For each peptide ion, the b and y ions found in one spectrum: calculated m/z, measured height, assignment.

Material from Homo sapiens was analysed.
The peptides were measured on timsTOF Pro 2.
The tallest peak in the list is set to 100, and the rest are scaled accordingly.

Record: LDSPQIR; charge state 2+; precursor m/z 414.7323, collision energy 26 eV
288.203 (91) y_2
416.262 (24) y_3
513.314 (50) y_4
541.262 (50) b_5
600.346 (100) y_5
654.346 (62) b_6
715.373 (50) y_6

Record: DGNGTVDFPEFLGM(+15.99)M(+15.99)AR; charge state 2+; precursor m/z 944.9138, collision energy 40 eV
344.120 (33) b_4
393.191 (30) y_3
445.168 (54) b_5
540.227 (44) y_4
544.236 (31) b_6
597.248 (86) y_5
659.263 (45) b_7
710.332 (16) y_6
806.332 (41) b_8
857.401 (71) y_7
903.384 (23) b_9
986.443 (49) y_8
1032.427 (17) b_10
1083.496 (100) y_9
1230.565 (37) y_10
1292.579 (21) b_12
1345.592 (25) y_11
1349.601 (28) b_13
1444.660 (40) y_12

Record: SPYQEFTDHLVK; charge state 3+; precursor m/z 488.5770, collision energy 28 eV
494.759 (81) y_8^2+
496.324 (97) y_4
553.233 (100) b_9^2+
558.788 (85) y_9^2+
605.257 (60) b_5
611.351 (58) y_5
640.320 (58) y_10^2+
712.399 (75) y_6
859.467 (27) y_7
988.510 (33) y_8

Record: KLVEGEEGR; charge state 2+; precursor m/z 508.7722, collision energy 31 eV
232.140 (70) y_2
242.186 (40) b_2
341.255 (27) b_3
361.183 (64) y_3
490.226 (27) y_4
547.247 (47) y_5
676.290 (60) y_6
775.358 (100) y_7
785.404 (6) b_7
888.442 (70) y_8

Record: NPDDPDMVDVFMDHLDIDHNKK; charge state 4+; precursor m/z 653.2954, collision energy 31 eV
321.172 (7) y_5^2+
327.130 (34) b_3
389.251 (60) y_3
442.157 (31) b_4
526.310 (35) y_4
560.299 (50) y_9^2+
641.337 (45) y_5
654.237 (34) b_6
683.333 (59) y_11^2+
754.421 (17) y_6
756.867 (100) y_12^2+
785.277 (66) b_7
806.401 (74) y_13^2+
863.914 (55) y_14^2+
869.448 (44) y_7
884.345 (33) b_8
913.449 (49) y_15^2+
928.877 (8) b_16^2+
978.969 (47) y_16^2+
982.532 (16) y_8
999.372 (30) b_9
1085.009 (47) y_18^2+
1098.441 (46) b_10
1234.617 (34) y_10

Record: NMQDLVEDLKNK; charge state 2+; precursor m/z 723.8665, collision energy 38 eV
246.091 (51) b_2
261.156 (35) y_2
374.149 (50) b_3
389.251 (41) y_3
489.176 (43) b_4
502.335 (36) y_4
602.260 (41) b_5
617.362 (41) y_5
701.329 (37) b_6
746.404 (100) y_6
830.371 (34) b_7
845.473 (34) y_7
945.398 (9) b_8
958.557 (14) y_8
1073.584 (58) y_9
1186.577 (14) b_10
1201.642 (30) y_10
1300.620 (13) b_11
1332.683 (9) y_11

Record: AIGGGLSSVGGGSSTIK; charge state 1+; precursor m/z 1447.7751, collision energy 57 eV
592.330 (71) y_6
706.373 (31) y_8
742.409 (97) b_9
805.441 (100) y_9
892.473 (35) y_10
979.505 (51) y_11
1092.589 (42) y_12
1263.654 (98) y_15
1301.670 (88) b_16

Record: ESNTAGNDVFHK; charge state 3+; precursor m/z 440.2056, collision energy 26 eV
284.172 (46) y_2
408.704 (42) y_7^2+
431.240 (68) y_3
432.173 (98) b_4
444.222 (100) y_8^2+
494.746 (74) y_9^2+
530.309 (63) y_4
560.231 (79) b_6
645.336 (35) y_5
759.378 (67) y_6
816.400 (63) y_7
887.437 (48) y_8

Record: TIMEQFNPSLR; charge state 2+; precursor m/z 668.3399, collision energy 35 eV
375.235 (39) y_3
472.288 (29) y_4
475.222 (54) b_4
586.331 (30) y_5
733.399 (40) y_6
750.349 (19) b_6
861.458 (50) y_7
990.500 (100) y_8
1121.541 (49) y_9

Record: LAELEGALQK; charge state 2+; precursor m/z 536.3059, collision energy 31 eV
275.171 (39) y_2
314.171 (48) b_3
388.255 (37) y_3
427.255 (51) b_4
459.293 (37) y_4
516.314 (46) y_5
556.298 (40) b_5
613.319 (28) b_6
645.357 (100) y_6
684.356 (25) b_7
758.441 (50) y_7
887.483 (34) y_8
958.520 (34) y_9

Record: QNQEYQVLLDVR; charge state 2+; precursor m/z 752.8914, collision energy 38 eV
243.109 (55) b_2
274.187 (64) y_2
371.167 (37) b_3
389.214 (35) y_3
500.210 (35) b_4
502.298 (61) y_4
615.382 (100) y_5
663.273 (18) b_5
714.451 (49) y_6
791.332 (39) b_6
842.509 (70) y_7
890.400 (33) b_7
1005.573 (81) y_8
1116.568 (39) b_9
1134.615 (53) y_9
1231.595 (16) b_10
1262.674 (80) y_10

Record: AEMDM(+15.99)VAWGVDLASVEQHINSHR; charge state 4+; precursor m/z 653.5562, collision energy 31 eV
312.178 (33) y_2
382.202 (62) y_6^2+
399.210 (24) y_3
446.231 (51) y_7^2+
513.253 (100) y_4
594.190 (34) b_5
603.802 (54) y_10^2+
626.337 (21) y_5
639.321 (64) y_11^2+
693.258 (12) b_6
695.863 (41) y_12^2+
753.376 (54) y_13^2+
763.396 (26) y_6
764.295 (48) b_7
802.911 (40) y_14^2+
831.421 (83) y_15^2+
891.454 (83) y_7
924.461 (34) y_16^2+
950.375 (24) b_8
959.980 (43) y_17^2+
1007.396 (29) b_9
1020.497 (24) y_8
1106.464 (43) b_10
1140.545 (44) y_20^2+
1150.520 (18) b_21^2+
1206.597 (18) y_10
1221.491 (22) b_11